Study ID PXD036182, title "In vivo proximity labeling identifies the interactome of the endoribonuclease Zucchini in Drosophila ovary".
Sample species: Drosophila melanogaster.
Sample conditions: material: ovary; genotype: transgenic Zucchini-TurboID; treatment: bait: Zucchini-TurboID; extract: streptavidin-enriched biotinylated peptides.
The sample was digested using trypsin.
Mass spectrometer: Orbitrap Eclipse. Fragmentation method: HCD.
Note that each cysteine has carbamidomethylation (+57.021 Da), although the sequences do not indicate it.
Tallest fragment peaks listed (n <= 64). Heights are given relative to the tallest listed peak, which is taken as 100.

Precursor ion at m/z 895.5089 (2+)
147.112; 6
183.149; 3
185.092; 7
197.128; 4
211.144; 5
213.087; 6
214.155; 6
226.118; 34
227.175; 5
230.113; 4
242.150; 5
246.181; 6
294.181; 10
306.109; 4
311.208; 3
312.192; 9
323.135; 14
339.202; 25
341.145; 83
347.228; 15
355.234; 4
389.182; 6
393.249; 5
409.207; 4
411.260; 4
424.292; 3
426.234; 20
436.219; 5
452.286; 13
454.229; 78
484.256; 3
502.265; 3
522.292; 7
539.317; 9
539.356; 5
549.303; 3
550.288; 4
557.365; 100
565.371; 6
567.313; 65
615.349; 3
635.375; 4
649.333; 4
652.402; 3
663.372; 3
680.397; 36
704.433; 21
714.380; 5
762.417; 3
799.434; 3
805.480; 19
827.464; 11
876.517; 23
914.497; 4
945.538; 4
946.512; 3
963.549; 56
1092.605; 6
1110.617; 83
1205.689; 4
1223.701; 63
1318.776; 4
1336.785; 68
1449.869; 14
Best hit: DPQILLFSATFPLTVK (prob. 99%)
Modifications: none; Mass error: +0.4 ppm; Backbone bonds with an ion: 13 of 15; Protein match: ATP-dependent RNA helicase me31b (me31B, P23128); Position in protein: 231-246; Species: Drosophila melanogaster; Residues the ladder does not order: D1-P2, P12-L13
Fragment annotation: 557.365 [y5+], 1110.617 [y10+], 341.145 [b3+], 454.229 [b4+], 1336.785 [y12+], 567.313 [b5+], 1223.701 [y11+], 963.549 [y9+], 680.397 [b6+], 226.118 [int(PQ)], 339.202 [int(PQI)], 876.517 [y8+], 704.433 [y6+], 426.234 [a4+], 805.480 [y7+], 347.228 [y3+], 323.135 [b3-H2O+], 1449.869 [y13+], 452.286 [int(PQIL)], 827.464 [b7+], 294.181 [int(PLT-H2O)], 312.192 [int(PLT)], 539.317 [a5+], 185.092 [a2+], 213.087 [b2+], 214.155 [int(QI-CO)], 147.112 [y1+], 246.181 [y2+], 565.371 [int(PQILL)], 1092.605 [y10-H2O+], 436.219 [b4-H2O+], 539.356 [y5-H2O+], 242.150 [int(QI)], 211.144 [int(PL)], 227.175 [int(IL)], 1318.776 [y12-H2O+], 355.234 [int(QIL)], 411.260 [int(PLTV)], 550.288 [b5-NH3+], 1205.689 [y11-H2O+], 914.497 [b8+], 945.538 [y9-H2O+], 549.303 [b5-H2O+], 652.402 [a6+], 183.149 [int(PL-CO)], 663.372 [b6-NH3+]